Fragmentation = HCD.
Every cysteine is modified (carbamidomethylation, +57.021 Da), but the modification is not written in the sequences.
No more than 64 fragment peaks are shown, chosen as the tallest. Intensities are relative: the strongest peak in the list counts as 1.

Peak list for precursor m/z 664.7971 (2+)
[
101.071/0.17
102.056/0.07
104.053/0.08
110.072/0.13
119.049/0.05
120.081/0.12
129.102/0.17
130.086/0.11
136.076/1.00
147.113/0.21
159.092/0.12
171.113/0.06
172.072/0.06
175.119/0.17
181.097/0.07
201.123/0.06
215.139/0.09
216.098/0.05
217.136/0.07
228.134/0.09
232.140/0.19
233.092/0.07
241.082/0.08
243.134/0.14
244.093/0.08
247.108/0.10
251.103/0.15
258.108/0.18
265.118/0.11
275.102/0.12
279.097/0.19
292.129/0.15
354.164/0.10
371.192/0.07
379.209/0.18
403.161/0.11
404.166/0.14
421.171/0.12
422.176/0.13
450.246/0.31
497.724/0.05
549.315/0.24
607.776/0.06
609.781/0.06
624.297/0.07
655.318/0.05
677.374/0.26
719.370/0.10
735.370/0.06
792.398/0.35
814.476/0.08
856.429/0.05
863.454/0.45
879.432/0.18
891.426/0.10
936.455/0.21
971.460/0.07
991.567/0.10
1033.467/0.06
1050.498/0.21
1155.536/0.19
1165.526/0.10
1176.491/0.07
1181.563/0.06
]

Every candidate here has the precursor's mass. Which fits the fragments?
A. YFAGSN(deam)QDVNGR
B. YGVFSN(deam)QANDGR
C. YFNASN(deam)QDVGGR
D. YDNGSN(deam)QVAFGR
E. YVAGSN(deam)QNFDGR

Candidate D. b and y ions matched in the spectrum: 3 for A, 3 for B, 3 for C, 12 for D and 3 for E.

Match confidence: good, 95%
Assigned peaks:
imm(Q)	101.071
imm(F)	120.081
imm(Y)	136.076
int(VA)	171.113
int(NG)	172.072
y1	175.119
int(N(deam)Q-CO)	216.098
int(QV)	228.134
y2	232.140
int(N(deam)Q)	244.093
a2	251.103
b2	279.097
y3	379.209
y4	450.246
y5	549.315
y6	677.374
y7	792.398
y8	879.432
y9	936.455
y10-NH3	1033.467
y10	1050.498
y11	1165.526